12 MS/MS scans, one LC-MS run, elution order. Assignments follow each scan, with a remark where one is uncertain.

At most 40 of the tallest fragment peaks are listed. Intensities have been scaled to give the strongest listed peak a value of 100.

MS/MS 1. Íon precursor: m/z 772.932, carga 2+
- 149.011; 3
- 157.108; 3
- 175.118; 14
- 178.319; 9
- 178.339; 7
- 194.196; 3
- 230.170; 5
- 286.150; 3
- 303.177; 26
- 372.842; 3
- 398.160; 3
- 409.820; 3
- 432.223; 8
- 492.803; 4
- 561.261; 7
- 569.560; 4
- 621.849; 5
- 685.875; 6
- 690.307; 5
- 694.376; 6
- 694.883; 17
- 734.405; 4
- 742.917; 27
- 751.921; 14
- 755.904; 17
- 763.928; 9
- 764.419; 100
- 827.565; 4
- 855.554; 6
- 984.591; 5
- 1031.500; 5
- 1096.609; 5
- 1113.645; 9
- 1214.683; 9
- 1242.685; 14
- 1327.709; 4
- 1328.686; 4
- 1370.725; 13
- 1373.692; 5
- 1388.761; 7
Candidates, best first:
1. RK(+229.16)VLEEEEQR (prob. 0.99)
Formula: C62[13C]4H114N19[15N]O22
Explained intensity: 72%
Bonds covered: 7 of 9
Matched peaks: 157.11 (y1-H2O+) | 175.12 (y1+) | 230.17 (whole tag) | 286.15 (y2-NH3+) | 303.18 (y2+) | 432.22 (y3+) | 492.80 (b6++) | 561.26 (y4+) | 621.85 (b8++) | 685.88 (b9++) | 690.31 (y5+) | 694.88 (y9++) | 763.93 (prec-H2O++) | 764.42 (prec-NH3++) | 827.57 (a5+) | 855.55 (b5+) | 984.59 (b6+) | 1031.50 (y8+) | 1096.61 (b7-NH3+) | 1113.65 (b7+) | 1214.68 (a8+) | 1242.69 (b8+) | 1370.73 (b9+) | 1388.76 (y9+)

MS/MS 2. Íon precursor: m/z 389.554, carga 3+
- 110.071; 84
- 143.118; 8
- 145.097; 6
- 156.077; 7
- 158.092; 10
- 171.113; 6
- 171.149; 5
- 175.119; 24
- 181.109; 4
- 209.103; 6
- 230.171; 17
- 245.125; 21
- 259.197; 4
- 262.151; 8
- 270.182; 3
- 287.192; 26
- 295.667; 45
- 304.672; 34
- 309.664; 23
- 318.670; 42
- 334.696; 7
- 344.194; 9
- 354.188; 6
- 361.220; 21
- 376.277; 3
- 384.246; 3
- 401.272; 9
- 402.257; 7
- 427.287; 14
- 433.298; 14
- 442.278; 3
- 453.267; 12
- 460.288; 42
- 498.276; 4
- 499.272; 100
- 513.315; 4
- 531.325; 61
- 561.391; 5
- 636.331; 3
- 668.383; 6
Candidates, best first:
1. (+229.16)-GPN(+0.98)HAVVSR (prob. 0.99)
Formula: C47[13C]4H84N15[15N]O15
Explained intensity: 77%
Bonds covered: 8 of 8
Matched peaks: 110.07 (immonium H) | 143.12 (int. AV-CO) | 158.09 (y1-NH3+) | 171.11 (int. AV) | 175.12 (y1+) | 181.11 (int. HA-CO) | 209.10 (int. HA) | 230.17 (whole tag) | 245.13 (y2-NH3+) | 259.20 (a1+) | 262.15 (y2+) | 270.18 (int. AVV) | 287.19 (b1+) | 309.66 (b4-H2O++) | 318.67 (b4++) | 334.70 (y6++) | 344.19 (y3-NH3+) | 354.19 (b5++) | 361.22 (y3+) | 384.25 (b2+) | 442.28 (y4-H2O+) | 460.29 (y4+) | 499.27 (b3+) | 513.32 (y5-H2O+) | 531.33 (y5+) | 636.33 (b4+) | 668.38 (y6+)

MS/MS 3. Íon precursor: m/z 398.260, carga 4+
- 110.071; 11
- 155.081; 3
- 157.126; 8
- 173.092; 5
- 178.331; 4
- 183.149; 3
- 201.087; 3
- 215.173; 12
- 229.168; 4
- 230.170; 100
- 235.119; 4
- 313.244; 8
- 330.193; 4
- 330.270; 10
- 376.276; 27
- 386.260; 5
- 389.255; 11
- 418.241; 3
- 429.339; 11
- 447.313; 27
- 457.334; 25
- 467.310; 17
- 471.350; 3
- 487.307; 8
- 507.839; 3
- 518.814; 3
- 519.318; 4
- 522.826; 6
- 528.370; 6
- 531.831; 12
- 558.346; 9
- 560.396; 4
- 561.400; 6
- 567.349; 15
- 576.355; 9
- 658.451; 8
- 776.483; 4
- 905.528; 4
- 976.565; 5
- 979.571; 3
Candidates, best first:
1. K(+229.16)VAEK(+229.16)EAK(+229.16) (prob. 0.95)
Formula: C63[13C]12H131N14[15N]3O19
Explained intensity: 71%
Bonds covered: 6 of 7
Matched peaks: 173.09 (int. AE-CO) | 201.09 (int. AE) | 229.17 (b2++) | 230.17 (whole tag) | 330.27 (a1+) | 376.28 (y1+) | 429.34 (a2+) | 447.31 (y2+) | 457.33 (b2+) | 467.31 (y4++) | 487.31 (int. EK(+229.16)) | 507.84 (b5++) | 522.83 (y5-H2O++) | 528.37 (b3+) | 531.83 (y5++) | 558.35 (y3-H2O+) | 567.35 (y6++) | 576.36 (y3+)

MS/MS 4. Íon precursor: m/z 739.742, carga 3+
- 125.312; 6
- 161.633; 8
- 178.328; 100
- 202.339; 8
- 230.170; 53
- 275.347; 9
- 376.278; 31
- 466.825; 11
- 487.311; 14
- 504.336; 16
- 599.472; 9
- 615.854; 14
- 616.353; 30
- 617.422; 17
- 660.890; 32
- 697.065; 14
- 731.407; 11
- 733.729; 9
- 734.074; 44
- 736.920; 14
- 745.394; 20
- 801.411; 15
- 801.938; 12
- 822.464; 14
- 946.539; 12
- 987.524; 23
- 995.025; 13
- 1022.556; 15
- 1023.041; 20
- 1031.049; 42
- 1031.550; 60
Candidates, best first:
1. EK(+229.16)EELEQREAELQK(+229.16) (prob. 0.99)
Formula: C89[13C]8H163N23[15N]2O33
Explained intensity: 41%
Bonds covered: 8 of 13
Matched peaks: 230.17 (whole tag) | 376.28 (y1+) | 487.31 (b2+) | 504.34 (y2+) | 615.85 (y8++) | 616.35 (b3+) | 617.42 (y3+) | 734.07 (prec-NH3+++) | 736.92 (y10++) | 745.39 (b4+) | 946.54 (y6+) | 987.52 (b6+)

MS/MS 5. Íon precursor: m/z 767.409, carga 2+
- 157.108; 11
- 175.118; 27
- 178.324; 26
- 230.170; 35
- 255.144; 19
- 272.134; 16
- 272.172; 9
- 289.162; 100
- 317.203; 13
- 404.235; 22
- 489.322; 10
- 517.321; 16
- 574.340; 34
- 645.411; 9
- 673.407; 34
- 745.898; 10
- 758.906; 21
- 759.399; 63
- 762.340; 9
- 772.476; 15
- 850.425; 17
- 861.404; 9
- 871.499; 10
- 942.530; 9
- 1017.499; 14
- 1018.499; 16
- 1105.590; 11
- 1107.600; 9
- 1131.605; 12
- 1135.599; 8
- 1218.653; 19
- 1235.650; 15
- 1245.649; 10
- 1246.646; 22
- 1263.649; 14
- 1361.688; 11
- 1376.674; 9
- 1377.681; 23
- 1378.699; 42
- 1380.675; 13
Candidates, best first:
1. (+229.16)-SSIGVVGTAEDNR (prob. 0.99)
Formula: C60[13C]4H109N18[15N]O24
Explained intensity: 51%
Bonds covered: 8 of 12
Matched peaks: 157.11 (y1-H2O+) | 175.12 (y1+) | 230.17 (whole tag) | 272.13 (y2-NH3+) | 289.16 (y2+) | 317.20 (b1+) | 404.24 (b2+) | 489.32 (a3+) | 517.32 (b3+) | 574.34 (b4+) | 645.41 (a5+) | 673.41 (b5+) | 762.34 (y7+) | 772.48 (b6+) | 861.40 (y8+) | 1017.50 (y10+) | 1018.50 (y10+ isotope) | 1245.65 (b11+)

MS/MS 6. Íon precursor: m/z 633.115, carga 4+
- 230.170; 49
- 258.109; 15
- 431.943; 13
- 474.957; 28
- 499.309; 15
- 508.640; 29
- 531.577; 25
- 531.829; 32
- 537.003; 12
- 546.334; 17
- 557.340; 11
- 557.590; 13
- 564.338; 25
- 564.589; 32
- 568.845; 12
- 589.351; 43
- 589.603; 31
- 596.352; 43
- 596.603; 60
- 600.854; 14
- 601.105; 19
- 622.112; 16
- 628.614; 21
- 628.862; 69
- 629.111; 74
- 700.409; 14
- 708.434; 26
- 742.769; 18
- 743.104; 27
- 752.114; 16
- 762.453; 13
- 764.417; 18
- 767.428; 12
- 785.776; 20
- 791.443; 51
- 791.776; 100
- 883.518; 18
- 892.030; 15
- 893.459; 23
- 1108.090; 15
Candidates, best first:
1. (+229.16)-TAC(+57.02)ARNIIGVIPYFPYSK(+229.16) isolated at M+1 (prob. 0.45)
2. (+229.16)-TAC(+57.02)ARN(+0.98)IIGVIPYFPYSK(+229.16) (prob. 0.10)
The 1 Da shift has two readings: isotope or deamidation.
Matched peaks (first sequence): 230.17 (whole tag) | 628.61 (prec-NH3++++) | 628.86 (prec-NH3++++ isotope) | 629.11 (prec-NH3++++ 2nd isotope) | 700.41 (y10++)

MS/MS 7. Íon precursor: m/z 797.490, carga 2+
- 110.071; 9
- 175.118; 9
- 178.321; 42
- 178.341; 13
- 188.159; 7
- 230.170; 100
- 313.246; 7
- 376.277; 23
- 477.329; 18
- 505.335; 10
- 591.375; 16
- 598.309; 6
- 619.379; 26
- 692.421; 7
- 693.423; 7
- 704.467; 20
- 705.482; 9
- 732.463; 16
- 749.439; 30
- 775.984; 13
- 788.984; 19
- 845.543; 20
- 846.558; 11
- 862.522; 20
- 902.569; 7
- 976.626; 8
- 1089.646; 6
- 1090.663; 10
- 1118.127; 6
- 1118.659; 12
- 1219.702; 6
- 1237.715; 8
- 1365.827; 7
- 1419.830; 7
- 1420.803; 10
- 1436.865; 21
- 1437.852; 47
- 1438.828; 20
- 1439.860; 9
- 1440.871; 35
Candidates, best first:
1. K(+229.16)FNILGTNTK(+229.16) (prob. 0.85)
2. (+229.16)-KFNILGTNTK(+229.16) (prob. 0.15)
These differ only in where the modification sits.
Formula: C67[13C]8H126N16[15N]2O19
Explained intensity: 48%
Bonds covered: 7 of 9
Matched peaks (first sequence): 230.17 (whole tag) | 376.28 (y1+) | 477.33 (y2+) | 505.34 (b2+) | 619.38 (b3+) | 692.42 (y4+) | 704.47 (a4+) | 732.46 (b4+) | 749.44 (y5+) | 788.98 (prec-NH3++) | 845.54 (b5+) | 862.52 (y6+) | 902.57 (b6+) | 1089.65 (y8+) | 1219.70 (y9-NH3+)

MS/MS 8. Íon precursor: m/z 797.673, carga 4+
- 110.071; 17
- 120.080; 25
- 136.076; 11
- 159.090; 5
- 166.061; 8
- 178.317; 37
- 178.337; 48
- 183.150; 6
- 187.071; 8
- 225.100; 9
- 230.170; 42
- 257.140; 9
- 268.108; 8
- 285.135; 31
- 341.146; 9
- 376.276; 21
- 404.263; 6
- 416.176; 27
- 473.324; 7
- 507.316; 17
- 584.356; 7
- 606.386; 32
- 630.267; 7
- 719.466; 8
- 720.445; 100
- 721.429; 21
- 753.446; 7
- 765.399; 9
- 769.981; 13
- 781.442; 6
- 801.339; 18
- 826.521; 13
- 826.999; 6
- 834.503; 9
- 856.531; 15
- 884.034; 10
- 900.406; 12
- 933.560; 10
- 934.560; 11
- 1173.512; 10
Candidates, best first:
1. FHMVDGNVSGEFTDLVPEK(+229.16)HIVMK(+229.16) (prob. 0.99)
Formula: C138[13C]8H229N33[15N]2O40S2
Explained intensity: 67%
Bonds covered: 16 of 23
Matched peaks: 110.07 (immonium H) | 120.08 (immonium F) | 187.07 (int. GE) | 230.17 (whole tag) | 257.14 (a2+) | 285.14 (b2+) | 376.28 (y1+) | 416.18 (b3+) | 507.32 (y2+) | 606.39 (y3+) | 630.27 (b5+) | 719.47 (y4+) | 720.45 (y8++) | 769.98 (y9++) | 801.34 (b7+) | 826.52 (y10++) | 834.50 (int. PEK(+229.16)HI) | 856.53 (y5+) | 884.03 (y11++) | 900.41 (b8+) | 934.56 (y12++) | 1173.51 (b11+)

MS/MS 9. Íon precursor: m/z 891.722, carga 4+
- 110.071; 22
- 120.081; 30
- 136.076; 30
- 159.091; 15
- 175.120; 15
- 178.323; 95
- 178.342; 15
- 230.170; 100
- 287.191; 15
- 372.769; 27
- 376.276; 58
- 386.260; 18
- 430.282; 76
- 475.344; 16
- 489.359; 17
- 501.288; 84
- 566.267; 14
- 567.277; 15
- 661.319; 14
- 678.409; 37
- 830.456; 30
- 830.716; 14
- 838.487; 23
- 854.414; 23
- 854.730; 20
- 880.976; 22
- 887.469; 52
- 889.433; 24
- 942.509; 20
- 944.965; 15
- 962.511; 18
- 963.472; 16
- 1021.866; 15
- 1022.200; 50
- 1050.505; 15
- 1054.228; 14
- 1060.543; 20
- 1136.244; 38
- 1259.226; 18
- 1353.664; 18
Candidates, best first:
1. (+229.16)-GVN(+0.98)C(+57.02)IDYYSGGDK(+229.16)PYLISGADDRLVK(+229.16) (prob. 0.90)
Formula: C150[13C]12H254N35[15N]3O49S
Explained intensity: 55%
Bonds covered: 11 of 25
Matched peaks: 136.08 (immonium Y) | 230.17 (whole tag) | 287.19 (b1+) | 372.77 (y4++) | 376.28 (y1+) | 386.26 (b2+) | 430.28 (y5++) | 475.34 (y2+) | 501.29 (b3+) | 661.32 (b4+) | 678.41 (y14+++) | 838.49 (y13++) | 887.47 (prec-NH3++++) | 889.43 (b6+) | 944.97 (b13++) | 1021.87 (y23+++) | 1022.20 (y23+++ isotope)

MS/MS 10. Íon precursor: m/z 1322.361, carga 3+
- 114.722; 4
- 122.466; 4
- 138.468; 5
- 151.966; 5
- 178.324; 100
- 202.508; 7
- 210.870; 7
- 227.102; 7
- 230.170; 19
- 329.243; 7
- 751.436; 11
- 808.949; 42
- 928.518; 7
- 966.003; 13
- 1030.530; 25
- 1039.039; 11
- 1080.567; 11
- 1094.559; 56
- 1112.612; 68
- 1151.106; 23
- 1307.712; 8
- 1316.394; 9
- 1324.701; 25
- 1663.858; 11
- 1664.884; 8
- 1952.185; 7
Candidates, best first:
1. (+229.16)-VASEAQK(+229.16)VTEDGEQEQIPELPDPSLEMGILPR isolated at M+1 (prob. 0.90)
Formula: C166[13C]8H285N41[15N]2O59S
Explained intensity: 63%
Bonds covered: 10 of 31
Matched peaks: 227.10 (int. PE) | 230.17 (whole tag) | 329.24 (b1+) | 751.44 (b10++) | 808.95 (b11++) | 928.52 (y8+) | 966.00 (b14++) | 1030.53 (b15++) | 1094.56 (b16++) | 1112.61 (y10+) | 1151.11 (b17++) | 1324.70 (y12+) | 1663.86 (y15+)

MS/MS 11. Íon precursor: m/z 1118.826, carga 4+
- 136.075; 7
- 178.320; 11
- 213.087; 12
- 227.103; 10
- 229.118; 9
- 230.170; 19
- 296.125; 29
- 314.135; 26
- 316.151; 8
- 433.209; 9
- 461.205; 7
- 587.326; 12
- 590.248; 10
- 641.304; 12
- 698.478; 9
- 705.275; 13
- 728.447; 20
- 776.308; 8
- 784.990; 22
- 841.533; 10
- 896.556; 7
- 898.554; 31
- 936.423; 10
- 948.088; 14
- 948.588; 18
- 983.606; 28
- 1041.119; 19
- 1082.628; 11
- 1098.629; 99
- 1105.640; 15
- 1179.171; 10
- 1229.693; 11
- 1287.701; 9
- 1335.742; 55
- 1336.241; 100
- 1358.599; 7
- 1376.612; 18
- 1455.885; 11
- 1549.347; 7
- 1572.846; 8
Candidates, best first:
1. IDSYQEPFTHSAPESIPDTFEDAVNILK(+229.16)PSTIIGVAGAGR (prob. 0.90)
Formula: C197[13C]4H312N49[15N]O65
Explained intensity: 89%
Bonds covered: 16 of 39
Matched peaks: 136.08 (immonium Y) | 213.09 (int. PD) | 227.10 (int. EP) | 229.12 (b2+) | 230.17 (whole tag) | 296.13 (int. PES-H2O) | 314.14 (int. PES) | 316.15 (b3+) | 461.21 (b4-H2O+) | 587.33 (y7+) | 590.25 (b5-NH3+) | 641.30 (int. PFTHSA) | 698.48 (int. NILK(+229.16)) | 705.28 (int. PDTFED) | 728.45 (y13++) | 784.99 (y14++) | 841.53 (y15++) | 898.55 (y16++) | 948.09 (y17++) | 948.59 (y17++ isotope) | 983.61 (y18++) | 1041.12 (y19++) | 1098.63 (y12+) | 1105.64 (y20++) | 1179.17 (y21++) | 1229.69 (y22++) | 1335.74 (y24++) | 1336.24 (y24++ isotope) | 1358.60 (b12-H2O+) | 1376.61 (b12+) | 1455.89 (y13+)

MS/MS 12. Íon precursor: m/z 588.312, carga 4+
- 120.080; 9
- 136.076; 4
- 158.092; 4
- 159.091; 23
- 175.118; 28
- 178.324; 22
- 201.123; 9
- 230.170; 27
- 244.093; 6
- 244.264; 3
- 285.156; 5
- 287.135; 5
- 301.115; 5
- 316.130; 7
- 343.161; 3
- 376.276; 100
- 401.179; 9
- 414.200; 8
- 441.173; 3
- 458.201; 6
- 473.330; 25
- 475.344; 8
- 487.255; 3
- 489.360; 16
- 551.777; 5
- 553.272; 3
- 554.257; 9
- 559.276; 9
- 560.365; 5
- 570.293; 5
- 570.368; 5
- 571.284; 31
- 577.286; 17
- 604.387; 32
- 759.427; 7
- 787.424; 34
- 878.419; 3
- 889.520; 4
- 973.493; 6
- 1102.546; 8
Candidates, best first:
1. (+229.16)-EMSPLWEMVQDGIDLK(+229.16) isolated at M+1 (prob. 0.99)
Formula: C99[13C]8H171N21[15N]2O31S2
Explained intensity: 59%
Bonds covered: 7 of 15
Matched peaks: 159.09 (immonium W) | 230.17 (whole tag) | 244.09 (int. QD) | 301.12 (int. QDG) | 316.13 (int. WE) | 343.16 (int. VQD) | 376.28 (y1+) | 414.20 (int. QDGI) | 489.36 (y2+) | 559.28 (b3-H2O+) | 577.29 (b3+) | 604.39 (y3+) | 759.43 (a5+) | 787.42 (b5+) | 889.52 (y6+) | 1102.55 (b7+)

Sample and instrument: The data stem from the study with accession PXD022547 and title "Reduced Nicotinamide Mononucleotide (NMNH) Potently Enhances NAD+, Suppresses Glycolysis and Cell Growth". Organism: Homo sapiens. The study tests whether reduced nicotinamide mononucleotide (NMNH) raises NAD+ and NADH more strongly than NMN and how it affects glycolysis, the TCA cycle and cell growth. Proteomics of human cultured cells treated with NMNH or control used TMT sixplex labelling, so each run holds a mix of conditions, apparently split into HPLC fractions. The sample: material: cultured cells. The sample was digested using trypsin. Tandem mass spectra were obtained on Orbitrap Fusion Lumos by means of HCD fragmentation.